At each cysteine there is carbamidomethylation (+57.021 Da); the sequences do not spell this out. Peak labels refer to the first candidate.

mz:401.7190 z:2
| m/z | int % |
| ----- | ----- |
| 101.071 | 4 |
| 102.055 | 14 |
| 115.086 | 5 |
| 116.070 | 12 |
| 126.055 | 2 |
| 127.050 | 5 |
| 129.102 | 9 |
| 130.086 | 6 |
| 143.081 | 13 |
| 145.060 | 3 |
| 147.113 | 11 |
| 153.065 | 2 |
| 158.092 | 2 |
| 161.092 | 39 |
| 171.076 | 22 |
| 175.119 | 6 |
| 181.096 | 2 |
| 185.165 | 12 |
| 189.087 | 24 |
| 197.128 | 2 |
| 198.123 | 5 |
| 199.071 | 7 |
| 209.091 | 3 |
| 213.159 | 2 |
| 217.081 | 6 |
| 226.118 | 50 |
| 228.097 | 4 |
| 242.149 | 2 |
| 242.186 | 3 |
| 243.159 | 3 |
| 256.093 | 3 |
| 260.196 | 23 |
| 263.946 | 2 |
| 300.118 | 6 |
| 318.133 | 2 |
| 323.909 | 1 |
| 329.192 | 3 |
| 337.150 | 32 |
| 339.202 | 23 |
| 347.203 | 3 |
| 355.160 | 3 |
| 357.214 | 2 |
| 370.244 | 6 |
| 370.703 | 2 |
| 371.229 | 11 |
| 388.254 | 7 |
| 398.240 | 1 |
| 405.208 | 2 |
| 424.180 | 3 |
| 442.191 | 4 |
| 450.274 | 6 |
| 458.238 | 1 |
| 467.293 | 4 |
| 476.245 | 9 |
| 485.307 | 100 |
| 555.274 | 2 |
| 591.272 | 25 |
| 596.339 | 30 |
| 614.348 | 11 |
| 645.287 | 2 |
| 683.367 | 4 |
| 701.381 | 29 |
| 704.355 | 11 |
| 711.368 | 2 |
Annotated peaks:
- 147.113: y(1)
- 260.196: y(2)
- 388.254: y(3)
- 485.307: y(4)
- 243.159: y(4)++
- 614.348: y(5)
- 701.381: y(6)
- 189.087: b(2)
- 129.102: y(1)-H2O
- 130.086: y(1)-NH3
- 242.186: y(2)-H2O
- 370.244: y(3)-H2O
- 371.229: y(3)-NH3
- 467.293: y(4)-H2O
- 596.339: y(5)-H2O
- 683.367: y(6)-H2O
- 171.076: b(2)-H2O
- 300.118: b(3)-H2O
- 161.092: a(2)
- 198.123: internal PQ-CO
- 199.071: internal SE-H2O
- 217.081: internal SE
- 226.118: internal PQ
- 242.149: internal QL
- 337.150: internal EPQ-H2O
- 339.202: internal PQL
- 355.160: internal EPQ
- 442.191: internal SEPQ
- 101.071: immonium Q
- 102.055: immonium E
Assignment: TSEPQLK (confidence 0.99)
Mass error: +0.3 ppm
Explained intensity: 76%
Backbone bonds with an ion: 6 of 6
Residues whose order the peaks leave open: none

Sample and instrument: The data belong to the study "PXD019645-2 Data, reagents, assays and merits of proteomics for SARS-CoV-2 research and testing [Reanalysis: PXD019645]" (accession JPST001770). The digest was prepared with trypsin. The mass spectrometer was Orbitrap Fusion Lumos.